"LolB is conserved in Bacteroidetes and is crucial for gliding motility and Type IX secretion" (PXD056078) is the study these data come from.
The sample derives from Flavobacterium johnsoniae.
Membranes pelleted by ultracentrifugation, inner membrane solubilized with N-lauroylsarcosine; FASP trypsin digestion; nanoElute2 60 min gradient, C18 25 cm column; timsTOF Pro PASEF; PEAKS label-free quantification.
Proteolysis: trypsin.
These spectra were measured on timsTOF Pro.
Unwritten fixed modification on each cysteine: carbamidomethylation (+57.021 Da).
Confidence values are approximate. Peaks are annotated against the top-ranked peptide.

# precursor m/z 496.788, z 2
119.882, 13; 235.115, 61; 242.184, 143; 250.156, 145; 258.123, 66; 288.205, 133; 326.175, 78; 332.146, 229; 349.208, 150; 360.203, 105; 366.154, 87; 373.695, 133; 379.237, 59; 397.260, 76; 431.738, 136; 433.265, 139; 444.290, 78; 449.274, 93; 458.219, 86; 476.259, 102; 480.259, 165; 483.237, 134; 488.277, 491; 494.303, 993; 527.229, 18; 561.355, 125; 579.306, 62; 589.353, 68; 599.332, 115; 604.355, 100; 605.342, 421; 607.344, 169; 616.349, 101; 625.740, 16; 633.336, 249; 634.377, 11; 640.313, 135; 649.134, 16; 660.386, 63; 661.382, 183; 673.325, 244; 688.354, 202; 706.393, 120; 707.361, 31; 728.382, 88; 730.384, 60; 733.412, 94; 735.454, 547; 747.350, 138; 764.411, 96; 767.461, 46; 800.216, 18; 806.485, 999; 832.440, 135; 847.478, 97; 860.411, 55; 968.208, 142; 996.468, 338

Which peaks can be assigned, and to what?
mz,ion
397.260,y3 +HIK
494.303,y4 +P
735.454,y6 +LQ
806.485,y7 +A
258.123,b2 +WA
242.184,y2-H2O
605.342,y5-NH3
488.277,precursor-NH3++
476.259,int(LQPH)

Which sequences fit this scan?
WALQPHIK - 0.95